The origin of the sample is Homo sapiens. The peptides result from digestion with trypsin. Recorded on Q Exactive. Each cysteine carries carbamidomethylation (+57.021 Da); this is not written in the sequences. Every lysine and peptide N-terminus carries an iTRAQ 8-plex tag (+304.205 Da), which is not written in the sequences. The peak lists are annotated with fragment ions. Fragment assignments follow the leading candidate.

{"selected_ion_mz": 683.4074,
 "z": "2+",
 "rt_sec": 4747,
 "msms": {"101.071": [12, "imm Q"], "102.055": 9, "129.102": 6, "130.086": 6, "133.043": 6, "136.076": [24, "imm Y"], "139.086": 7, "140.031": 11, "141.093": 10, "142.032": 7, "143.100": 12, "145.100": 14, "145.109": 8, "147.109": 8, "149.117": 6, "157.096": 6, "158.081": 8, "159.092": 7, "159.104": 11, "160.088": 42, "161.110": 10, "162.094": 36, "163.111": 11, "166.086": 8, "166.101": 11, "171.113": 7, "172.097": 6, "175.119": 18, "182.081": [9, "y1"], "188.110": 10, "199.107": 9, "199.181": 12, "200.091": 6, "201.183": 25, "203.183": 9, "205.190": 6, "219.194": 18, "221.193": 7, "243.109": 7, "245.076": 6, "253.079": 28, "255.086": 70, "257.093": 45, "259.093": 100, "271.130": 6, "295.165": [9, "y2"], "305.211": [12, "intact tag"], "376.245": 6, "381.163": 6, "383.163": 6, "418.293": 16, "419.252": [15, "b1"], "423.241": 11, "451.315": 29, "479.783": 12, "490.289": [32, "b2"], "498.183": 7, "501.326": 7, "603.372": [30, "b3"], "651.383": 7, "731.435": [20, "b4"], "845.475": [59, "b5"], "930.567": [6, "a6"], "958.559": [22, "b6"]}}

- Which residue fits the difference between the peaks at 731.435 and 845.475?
  That is a gap of 114.040, so it matches asparagine (N) (residue mass 114.043).

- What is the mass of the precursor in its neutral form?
  Using (m/z − 1.00728) × 2, the mass is 1364.800 Da.

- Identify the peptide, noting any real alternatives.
  - NALQNIILY: confident, 99%